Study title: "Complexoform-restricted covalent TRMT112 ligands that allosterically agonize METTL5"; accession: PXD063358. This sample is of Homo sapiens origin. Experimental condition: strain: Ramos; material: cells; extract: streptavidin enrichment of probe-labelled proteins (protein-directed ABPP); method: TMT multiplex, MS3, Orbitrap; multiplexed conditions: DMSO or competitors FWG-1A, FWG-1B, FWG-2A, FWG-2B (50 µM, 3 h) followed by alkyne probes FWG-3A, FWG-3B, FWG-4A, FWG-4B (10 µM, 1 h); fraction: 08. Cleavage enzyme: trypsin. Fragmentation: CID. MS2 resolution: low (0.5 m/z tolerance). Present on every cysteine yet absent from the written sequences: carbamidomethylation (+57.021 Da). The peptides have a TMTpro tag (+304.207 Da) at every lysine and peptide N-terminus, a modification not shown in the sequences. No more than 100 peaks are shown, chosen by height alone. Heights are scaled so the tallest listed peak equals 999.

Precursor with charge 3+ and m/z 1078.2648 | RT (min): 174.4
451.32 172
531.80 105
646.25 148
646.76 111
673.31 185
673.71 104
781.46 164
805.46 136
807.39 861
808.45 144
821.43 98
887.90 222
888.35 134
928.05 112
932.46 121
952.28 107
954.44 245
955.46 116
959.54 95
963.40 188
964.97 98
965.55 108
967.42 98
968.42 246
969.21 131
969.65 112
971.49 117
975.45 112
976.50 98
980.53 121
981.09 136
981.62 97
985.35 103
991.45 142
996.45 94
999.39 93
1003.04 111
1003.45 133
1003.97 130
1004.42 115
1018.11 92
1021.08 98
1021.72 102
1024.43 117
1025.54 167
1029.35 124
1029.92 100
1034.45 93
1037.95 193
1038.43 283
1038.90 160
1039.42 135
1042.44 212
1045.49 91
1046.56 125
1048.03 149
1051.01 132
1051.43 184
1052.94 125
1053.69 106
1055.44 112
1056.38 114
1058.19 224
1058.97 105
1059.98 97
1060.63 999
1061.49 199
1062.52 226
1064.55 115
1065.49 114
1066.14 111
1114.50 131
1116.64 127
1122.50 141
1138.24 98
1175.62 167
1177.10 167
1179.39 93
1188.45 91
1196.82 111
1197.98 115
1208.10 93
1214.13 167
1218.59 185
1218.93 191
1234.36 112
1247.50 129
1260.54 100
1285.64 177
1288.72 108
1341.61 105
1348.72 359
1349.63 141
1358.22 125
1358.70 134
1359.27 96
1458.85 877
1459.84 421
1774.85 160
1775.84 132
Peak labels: 1458.85: b11+, 807.39: y7+, 1459.84: b11+ isotope, 1348.72: y12+, 954.44: y8+, 1062.52: b7+, 887.90: y16++, 1025.54: y9+, 1175.62: b8+, 781.46: b4+, 1774.85: y16+, 808.45: y7+ isotope, 991.45: b6+ or b16++, 1122.50: y10+, 1349.63: y12+ isotope, 1775.84: y16+ isotope, 955.46: y8+ isotope, 1288.72: b9+
Candidate: LFTDPLALLGLPAEEPEPAFPPVLEPR - 0.90
Calculated mass: 3231.7756 Da | Explained intensity: 30% | From protein: Signal-induced proliferation-associated protein 1 (SIPA1, Q96FS4) | Position in protein: 88-114